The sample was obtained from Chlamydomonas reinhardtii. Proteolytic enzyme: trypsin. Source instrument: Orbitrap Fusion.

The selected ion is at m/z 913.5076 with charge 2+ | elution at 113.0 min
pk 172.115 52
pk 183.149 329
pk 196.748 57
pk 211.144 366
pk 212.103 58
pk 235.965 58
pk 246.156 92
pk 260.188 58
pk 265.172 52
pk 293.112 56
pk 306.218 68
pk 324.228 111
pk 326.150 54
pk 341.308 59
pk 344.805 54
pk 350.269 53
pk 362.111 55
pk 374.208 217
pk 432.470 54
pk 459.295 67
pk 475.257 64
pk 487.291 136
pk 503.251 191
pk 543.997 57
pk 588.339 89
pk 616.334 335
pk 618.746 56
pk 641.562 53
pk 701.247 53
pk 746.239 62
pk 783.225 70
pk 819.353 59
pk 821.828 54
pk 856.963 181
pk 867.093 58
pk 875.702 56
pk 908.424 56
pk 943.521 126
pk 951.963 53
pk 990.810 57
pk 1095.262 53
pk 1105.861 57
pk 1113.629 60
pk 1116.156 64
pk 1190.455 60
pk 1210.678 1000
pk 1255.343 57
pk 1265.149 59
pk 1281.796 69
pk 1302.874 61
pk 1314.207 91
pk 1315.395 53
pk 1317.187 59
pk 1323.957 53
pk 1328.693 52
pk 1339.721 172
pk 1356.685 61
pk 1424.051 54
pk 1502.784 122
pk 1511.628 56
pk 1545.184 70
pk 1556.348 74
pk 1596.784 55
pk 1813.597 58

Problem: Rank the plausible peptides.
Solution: LPIYEPGLLEVVQEAR
Estimated confidence: very strong

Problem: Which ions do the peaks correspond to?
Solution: 183.149 a2 | 211.144 b2 | 246.156 y2 | 293.112 internal-YE | 306.218 b3-H2O | 324.228 b3 | 374.208 internal-PIY | 459.295 a4 | 487.291 b4 | 503.251 internal-PIYE | 588.339 a5 | 616.334 b5 | 856.963 y15++ | 943.521 y8 | 1113.629 y10 | 1210.678 y11 | 1339.721 y12 | 1502.784 y13

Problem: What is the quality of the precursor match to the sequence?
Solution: m/z calculated: 913.5066. Resulting error: +1.1 ppm.

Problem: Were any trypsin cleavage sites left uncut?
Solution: No missed cleavages.

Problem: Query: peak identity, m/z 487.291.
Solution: The ion b4 gives the peak at m/z 487.291; it corresponds to the first 4 residues (LPIY), charge 1+.